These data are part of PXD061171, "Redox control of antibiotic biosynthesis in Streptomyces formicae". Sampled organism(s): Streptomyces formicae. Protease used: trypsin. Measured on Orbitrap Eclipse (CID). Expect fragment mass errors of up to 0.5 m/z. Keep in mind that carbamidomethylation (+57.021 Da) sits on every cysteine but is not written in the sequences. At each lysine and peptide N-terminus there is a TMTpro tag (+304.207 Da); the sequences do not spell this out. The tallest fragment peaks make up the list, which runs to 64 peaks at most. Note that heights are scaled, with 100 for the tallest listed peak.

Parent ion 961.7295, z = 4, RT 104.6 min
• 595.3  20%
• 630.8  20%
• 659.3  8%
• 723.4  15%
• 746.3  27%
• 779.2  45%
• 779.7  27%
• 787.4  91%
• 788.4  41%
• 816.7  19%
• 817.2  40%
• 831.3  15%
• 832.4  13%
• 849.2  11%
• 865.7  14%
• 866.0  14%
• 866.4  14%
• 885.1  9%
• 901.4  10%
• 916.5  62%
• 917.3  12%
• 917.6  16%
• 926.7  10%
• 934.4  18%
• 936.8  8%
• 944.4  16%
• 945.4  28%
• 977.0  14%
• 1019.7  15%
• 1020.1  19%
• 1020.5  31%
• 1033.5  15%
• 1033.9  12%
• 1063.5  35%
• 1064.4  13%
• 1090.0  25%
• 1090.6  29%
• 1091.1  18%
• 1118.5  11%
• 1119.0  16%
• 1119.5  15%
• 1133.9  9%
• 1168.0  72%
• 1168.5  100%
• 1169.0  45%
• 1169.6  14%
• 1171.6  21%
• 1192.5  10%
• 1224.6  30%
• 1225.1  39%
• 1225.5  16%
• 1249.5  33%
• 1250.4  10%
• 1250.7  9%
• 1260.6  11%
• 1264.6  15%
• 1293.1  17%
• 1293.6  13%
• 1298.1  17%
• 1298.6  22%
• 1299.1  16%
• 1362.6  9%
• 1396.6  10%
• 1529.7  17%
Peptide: VADLDAEGGGAGPADTVHGALGVLFGEFEPDEIASR
Est. probability: 90%
Mods: only the fixed ones
Precursor mass error: -0.9 ppm
Intensity explained: 39%
Cleavages seen: 12 of 35
Source protein: Uncharacterized protein (KY5_1505c, A0A291Q4U5)
Residues: 113-148
Precursor neutral mass: 3842.889 Da
Interpreted peaks: 787.4 -> y7 | 788.4 -> y7 M+1 | 916.5 -> y8 | 1033.5 -> b20^2+ | 1063.5 -> y9 | 1064.4 -> y9 M+1 | 1090.0 -> b21^2+ | 1118.5 -> b22^2+ | 1168.5 -> b23^2+ | 1192.5 -> y10 | 1225.1 -> b24^2+ | 1249.5 -> y11 | 1250.4 -> y11 M+1 | 1260.6 -> b11 | 1264.6 -> y24^2+ | 1298.6 -> b25^2+ | 1396.6 -> y12 | 1529.7 -> b29^2+